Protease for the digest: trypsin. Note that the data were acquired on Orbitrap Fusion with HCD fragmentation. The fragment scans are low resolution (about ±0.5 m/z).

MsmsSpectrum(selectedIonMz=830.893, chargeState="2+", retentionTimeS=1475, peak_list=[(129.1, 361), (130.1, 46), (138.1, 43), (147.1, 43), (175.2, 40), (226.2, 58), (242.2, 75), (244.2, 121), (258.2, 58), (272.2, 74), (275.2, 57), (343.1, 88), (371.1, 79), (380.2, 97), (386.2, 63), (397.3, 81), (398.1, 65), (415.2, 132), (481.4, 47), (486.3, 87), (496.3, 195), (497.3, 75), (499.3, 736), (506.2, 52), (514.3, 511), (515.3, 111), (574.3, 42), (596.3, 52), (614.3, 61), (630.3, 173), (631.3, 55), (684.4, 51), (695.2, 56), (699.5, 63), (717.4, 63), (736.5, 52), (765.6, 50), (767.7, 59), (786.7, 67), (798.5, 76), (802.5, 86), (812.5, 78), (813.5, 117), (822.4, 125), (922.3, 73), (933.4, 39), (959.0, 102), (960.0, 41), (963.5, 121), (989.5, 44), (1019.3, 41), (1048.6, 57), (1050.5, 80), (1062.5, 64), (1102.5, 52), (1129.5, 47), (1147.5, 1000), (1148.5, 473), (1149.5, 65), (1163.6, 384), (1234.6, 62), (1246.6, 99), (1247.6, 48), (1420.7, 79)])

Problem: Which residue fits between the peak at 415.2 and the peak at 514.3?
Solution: The gap is 99.1, which matches valine (V), residue mass 99.1.

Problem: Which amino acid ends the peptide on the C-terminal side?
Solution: K (lysine).

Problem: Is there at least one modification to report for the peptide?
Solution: Nope.

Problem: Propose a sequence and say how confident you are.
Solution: GNDKVPGAWTEACGQK
ID confidence: 99%

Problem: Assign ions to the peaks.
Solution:
* 129.1 = y1-18
* 147.1 = y1
* 258.2 = y2-17
* 275.2 = y2
* 397.3 = b4-18
* 415.2 = b4
* 486.3 = a5
* 496.3 = b5-18
* 506.2 = y5
* 514.3 = b5
* 515.3 = b5 M+1
* 574.3 = y11(2+)
* 802.5 = y15(2+)
* 922.3 = y8
* 1050.5 = y10
* 1129.5 = y11-18
* 1147.5 = y11
* 1148.5 = y11 M+1
* 1246.6 = y12
* 1247.6 = y12 M+1

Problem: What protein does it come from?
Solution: Cytosolic 10-formyltetrahydrofolate dehydrogenase (Aldh1l1, Q8R0Y6), residues 226 to 241.

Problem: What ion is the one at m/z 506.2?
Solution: m/z 506.2 represents y5, namely the last 5 residues (ACGQK), charge 1+.

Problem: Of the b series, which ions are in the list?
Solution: b4 and b5.